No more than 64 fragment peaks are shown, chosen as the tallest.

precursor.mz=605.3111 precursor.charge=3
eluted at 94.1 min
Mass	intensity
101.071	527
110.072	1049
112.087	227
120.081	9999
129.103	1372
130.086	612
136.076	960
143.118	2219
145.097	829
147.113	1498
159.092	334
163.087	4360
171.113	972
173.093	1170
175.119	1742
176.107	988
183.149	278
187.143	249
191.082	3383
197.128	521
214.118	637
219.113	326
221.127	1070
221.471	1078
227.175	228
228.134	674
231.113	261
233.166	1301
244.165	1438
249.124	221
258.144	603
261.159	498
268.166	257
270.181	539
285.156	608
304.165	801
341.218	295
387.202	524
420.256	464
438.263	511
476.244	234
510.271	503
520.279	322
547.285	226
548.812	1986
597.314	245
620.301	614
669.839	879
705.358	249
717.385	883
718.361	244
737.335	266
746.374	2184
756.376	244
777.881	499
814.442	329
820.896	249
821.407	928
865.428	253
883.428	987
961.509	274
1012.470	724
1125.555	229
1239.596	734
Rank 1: [Carbamyl]-FLTAVNLEHPEMLEK (99%)
Modifications: carbamylation on the N-terminus
Elemental formula: C81H128N20O25S
Calculated monoisotopic mass: 1812.9080 Da
Bonds covered: 11 of 14
From protein: Glutathione S-transferase kappa 1 (GSTK1, Q9Y2Q3)
Protein positions: 102-116
Stretches of unproven order: P10-E11, M12-E14
Fragment annotation:
mz,ion
110.07,imm. H
120.08,imm. F
129.10,y1-H2O
130.09,y1-NH3
143.12,internal AV-CO
145.10,internal TA-CO
147.11,y1
163.09,a1
171.11,internal AV
173.09,internal TA
191.08,b1
214.12,internal VN
228.13,internal NL
258.14,y2-H2O
285.16,internal AVN
304.17,b2
387.20,b3-H2O
476.24,b4
520.28,y4
620.30,y10++
669.84,y11++
705.36,y12++
746.37,y6
865.43,y7-H2O
883.43,y7
1012.47,y8
1125.56,y9
1239.60,y10

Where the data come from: Origin (species): Homo sapiens. Sample conditions: material: liver tissue; method: LC-MS/MS, Q Exactive HF. Digestion enzyme: trypsin. Peptide fragmentation: HCD.